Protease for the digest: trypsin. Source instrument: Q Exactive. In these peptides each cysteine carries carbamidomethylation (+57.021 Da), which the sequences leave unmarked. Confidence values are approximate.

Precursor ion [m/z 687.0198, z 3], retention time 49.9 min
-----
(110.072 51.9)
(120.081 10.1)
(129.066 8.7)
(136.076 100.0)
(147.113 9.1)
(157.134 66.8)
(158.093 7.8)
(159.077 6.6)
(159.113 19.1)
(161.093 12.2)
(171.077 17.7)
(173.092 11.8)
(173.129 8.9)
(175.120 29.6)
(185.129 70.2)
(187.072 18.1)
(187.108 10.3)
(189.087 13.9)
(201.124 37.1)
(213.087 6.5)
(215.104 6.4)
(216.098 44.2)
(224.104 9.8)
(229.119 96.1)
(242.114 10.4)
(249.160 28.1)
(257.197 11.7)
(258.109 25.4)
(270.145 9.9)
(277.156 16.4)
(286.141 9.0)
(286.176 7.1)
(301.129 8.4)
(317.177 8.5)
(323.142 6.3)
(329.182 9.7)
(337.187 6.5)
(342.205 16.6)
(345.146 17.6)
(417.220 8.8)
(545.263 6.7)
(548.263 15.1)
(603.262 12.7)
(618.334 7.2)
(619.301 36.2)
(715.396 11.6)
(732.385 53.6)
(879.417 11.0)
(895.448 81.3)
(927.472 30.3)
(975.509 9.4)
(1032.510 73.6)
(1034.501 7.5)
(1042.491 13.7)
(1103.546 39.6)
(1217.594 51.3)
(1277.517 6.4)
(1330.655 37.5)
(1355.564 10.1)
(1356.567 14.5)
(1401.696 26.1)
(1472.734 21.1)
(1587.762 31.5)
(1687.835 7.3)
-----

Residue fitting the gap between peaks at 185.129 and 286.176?
Peak-to-peak difference 101.047; matches threonine (T), residue mass 101.048.

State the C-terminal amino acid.
Arginine, i.e. R.

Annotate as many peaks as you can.
175.120 (y1 +R) | 417.220 (y3 +QN) | 548.263 (y4 +M) | 619.301 (y5 +A) | 732.385 (y6 +L) | 895.448 (y7 +Y) | 1032.510 (y8 +H) | 1103.546 (y9 +A) | 1217.594 (y10 +N) | 1401.696 (y12 +AL) | 1472.734 (y13 +A) | 1587.762 (y14 +D) | 185.129 (b2 +IA) | 286.176 (b3 +T) | 158.093 (y1-NH3) | 157.134 (a2) | 159.077 (int DA-CO) | 159.113 (int SV-CO) | 161.093 (int TS-CO) | 171.077 (int TS-H2O) | 173.092 (int AT) | 187.072 (int DA) | 187.108 (int SV) | 189.087 (int TS) | 215.104 (int VD) | 249.160 (int YL-CO) | 258.109 (int DAA) | 277.156 (int YL) | 286.141 (int VDA) | 301.129 (int HY) | 110.072 (imm(H)) | 136.076 (imm(Y))

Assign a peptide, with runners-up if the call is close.
IATSVDAALNAHYLAMQNR
Confidence: almost certain, 99%

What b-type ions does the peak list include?
b2 and b3.

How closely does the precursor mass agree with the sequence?
That is an error of +2.9 ppm, since the calculated m/z is 687.0178.